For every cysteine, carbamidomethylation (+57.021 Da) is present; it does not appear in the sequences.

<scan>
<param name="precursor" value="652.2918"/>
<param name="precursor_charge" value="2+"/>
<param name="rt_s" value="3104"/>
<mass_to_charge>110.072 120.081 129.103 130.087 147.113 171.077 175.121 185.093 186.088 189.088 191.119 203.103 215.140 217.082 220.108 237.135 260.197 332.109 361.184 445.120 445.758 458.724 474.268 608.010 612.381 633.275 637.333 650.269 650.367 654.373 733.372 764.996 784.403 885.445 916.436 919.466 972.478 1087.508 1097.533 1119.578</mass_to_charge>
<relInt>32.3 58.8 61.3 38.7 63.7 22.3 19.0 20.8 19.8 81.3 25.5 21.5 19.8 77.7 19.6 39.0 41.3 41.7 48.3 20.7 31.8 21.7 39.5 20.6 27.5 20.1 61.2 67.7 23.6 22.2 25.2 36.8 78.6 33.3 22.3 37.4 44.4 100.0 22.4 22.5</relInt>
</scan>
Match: SEDSTFYLGER (secure)
Mods: none
Elemental formula: C56H82N14O22
Theoretical neutral mass: 1302.5728 Da
Precursor mass error: -2.9 ppm
Explained intensity: 45%
Cleavages seen: 8 of 10
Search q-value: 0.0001
Stretches of unproven order: S1-E2, G9-E10
Interpreted peaks:
m/z 120.08: immonium F
m/z 175.12: y1
m/z 189.09: a2
m/z 217.08: b2
m/z 332.11: b3
m/z 361.18: y3
m/z 474.27: y4
m/z 637.33: y5
m/z 784.40: y6
m/z 885.45: y7
m/z 972.48: y8
m/z 1087.51: y9

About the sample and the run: The sample was taken from Homo sapiens. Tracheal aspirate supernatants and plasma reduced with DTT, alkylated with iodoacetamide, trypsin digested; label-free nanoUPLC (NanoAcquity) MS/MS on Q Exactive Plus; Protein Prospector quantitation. Experimental condition: material: tracheal aspirate; clinical group: intubated premature infant with lung injury. For digestion, trypsin was used. Fragmentation | HCD.